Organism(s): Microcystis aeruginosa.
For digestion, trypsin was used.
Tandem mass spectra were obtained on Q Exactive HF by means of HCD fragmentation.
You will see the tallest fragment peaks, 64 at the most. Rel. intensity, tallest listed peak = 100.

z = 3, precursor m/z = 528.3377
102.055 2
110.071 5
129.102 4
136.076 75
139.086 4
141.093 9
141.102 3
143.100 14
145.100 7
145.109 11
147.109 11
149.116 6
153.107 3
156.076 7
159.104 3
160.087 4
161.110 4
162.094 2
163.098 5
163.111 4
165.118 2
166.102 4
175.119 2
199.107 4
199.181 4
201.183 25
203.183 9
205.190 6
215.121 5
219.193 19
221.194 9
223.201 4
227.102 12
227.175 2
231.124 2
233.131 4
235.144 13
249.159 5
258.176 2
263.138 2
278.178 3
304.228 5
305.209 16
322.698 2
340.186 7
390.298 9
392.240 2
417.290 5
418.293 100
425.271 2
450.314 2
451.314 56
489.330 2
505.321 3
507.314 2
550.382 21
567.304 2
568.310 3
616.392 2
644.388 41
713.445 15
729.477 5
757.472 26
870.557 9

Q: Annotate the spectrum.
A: 451.31 y1 +K(+304.21) | 550.38 y2 +V | 713.45 y3 +Y | 418.29 b1 +(+304.21)-L | 644.39 b3 +PE | 757.47 b4 +L | 870.56 b5 +I | 390.30 a1 | 616.39 a3 | 729.48 a4 | 199.11 int PE-CO | 199.18 int LI-CO | 227.10 int PE | 227.18 int LI | 235.14 int YV-CO | 263.14 int YV | 340.19 int PEL | 102.06 imm(E) | 136.08 imm(Y) | 305.21 whole tag

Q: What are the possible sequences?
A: (+304.21)-LPELIYVK(+304.21) [99%]

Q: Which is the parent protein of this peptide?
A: Cytoskeleton protein RodZ-like C-terminal domain-containing protein (MAE_41780, B0JS42), residues 55 to 62.

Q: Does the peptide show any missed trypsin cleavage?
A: No.